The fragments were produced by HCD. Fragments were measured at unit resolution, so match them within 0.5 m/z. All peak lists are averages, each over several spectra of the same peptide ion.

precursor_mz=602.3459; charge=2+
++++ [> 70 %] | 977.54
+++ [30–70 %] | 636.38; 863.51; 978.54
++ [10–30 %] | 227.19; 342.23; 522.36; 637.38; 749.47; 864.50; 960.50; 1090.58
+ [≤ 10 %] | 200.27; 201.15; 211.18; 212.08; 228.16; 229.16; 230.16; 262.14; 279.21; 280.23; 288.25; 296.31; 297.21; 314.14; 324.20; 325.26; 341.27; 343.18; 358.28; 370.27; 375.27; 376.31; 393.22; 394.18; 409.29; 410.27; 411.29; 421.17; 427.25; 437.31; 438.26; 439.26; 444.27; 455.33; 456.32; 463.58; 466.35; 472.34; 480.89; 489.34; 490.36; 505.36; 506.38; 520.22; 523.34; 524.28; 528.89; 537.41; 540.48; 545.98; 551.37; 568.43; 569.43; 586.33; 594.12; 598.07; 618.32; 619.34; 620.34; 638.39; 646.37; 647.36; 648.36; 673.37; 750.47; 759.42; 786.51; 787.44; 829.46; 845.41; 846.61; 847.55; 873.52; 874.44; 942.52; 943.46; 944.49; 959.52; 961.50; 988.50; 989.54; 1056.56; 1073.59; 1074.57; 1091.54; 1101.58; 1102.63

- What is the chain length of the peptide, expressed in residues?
  Number of residues: 10.

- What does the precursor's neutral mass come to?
  The m/z less the proton mass (1.00728), all multiplied by 2, is 1202.677 Da.

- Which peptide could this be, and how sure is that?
  ILNNINFSLR
Probability: 99%

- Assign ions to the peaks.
  227.19: b2
288.25: y2
341.27: b3
375.27: y3
376.31: y3 iso1
438.26: b4-NH3
455.33: b4
456.32: b4 iso1
522.36: y4
523.34: y4 iso1
568.43: b5
569.43: b5 iso1
619.34: y5-NH3
620.34: y5-NH3 iso1
636.38: y5
637.38: y5 iso1
749.47: y6
750.47: y6 iso1
829.46: b7
863.51: y7
864.50: y7 iso1
960.50: y8-NH3
961.50: y8-NH3 iso1
977.54: y8
978.54: y8 iso1
1073.59: y9-NH3
1074.57: y9-NH3 iso1
1090.58: y9
1091.54: y9 iso1

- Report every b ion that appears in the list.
  b2, b3, b4, b5 and b7.

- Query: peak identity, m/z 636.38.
  m/z 636.38 = y5; the last 5 residues (NFSLR), charge 1+.